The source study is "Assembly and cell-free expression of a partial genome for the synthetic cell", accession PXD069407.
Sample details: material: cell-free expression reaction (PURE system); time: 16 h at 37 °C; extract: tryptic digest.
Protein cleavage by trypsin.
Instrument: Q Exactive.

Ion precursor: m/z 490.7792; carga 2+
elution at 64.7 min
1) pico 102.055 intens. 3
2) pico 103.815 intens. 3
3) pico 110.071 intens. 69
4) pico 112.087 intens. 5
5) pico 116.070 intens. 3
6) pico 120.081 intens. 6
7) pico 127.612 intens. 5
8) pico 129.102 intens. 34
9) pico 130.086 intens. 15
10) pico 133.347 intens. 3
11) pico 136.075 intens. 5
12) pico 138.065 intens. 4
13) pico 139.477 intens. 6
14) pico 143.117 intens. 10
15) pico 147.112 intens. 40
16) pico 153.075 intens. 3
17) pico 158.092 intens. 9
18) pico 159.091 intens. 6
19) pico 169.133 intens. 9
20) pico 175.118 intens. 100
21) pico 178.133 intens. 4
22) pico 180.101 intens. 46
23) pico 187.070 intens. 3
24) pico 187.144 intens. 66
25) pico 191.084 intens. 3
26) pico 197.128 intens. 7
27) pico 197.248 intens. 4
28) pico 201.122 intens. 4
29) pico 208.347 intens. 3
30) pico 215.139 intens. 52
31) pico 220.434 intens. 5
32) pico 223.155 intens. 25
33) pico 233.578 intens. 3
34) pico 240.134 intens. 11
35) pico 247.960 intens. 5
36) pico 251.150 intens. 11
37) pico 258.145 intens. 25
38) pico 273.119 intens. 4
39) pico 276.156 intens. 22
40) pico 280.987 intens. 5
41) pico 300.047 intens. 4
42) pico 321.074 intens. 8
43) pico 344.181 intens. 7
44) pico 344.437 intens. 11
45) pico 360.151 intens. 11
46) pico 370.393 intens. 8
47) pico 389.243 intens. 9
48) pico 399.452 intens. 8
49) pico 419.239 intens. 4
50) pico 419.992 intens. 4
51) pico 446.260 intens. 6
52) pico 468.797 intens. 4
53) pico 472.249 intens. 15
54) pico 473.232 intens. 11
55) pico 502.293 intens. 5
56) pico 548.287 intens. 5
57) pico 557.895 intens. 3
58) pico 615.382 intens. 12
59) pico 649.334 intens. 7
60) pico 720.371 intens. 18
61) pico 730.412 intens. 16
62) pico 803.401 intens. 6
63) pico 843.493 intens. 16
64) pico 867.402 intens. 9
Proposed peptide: HLDIIVDR
Match confidence: 0.99
Lower-ranked matches: nothing close
Modified residues: none; Chemical formula: C43H73N13O13; Monoisotopic mass: 979.5451 Da; Protein: Elongation factor G (fusA, P0A6N0); Neutral mass: 979.544 Da; Specificity: one end was not made by the enzyme; Order taken from the database: I5-D7
Explained peaks: y1 = 175.118; y4 = 502.293; y5 = 615.382; y6 = 730.412; y7 = 843.493; b2 = 251.150; b4^2 = 240.134; y1-NH3 = 158.092; y2-NH3 = 273.119; a2 = 223.155; H immonium = 110.071; R-NH3 immonium = 112.087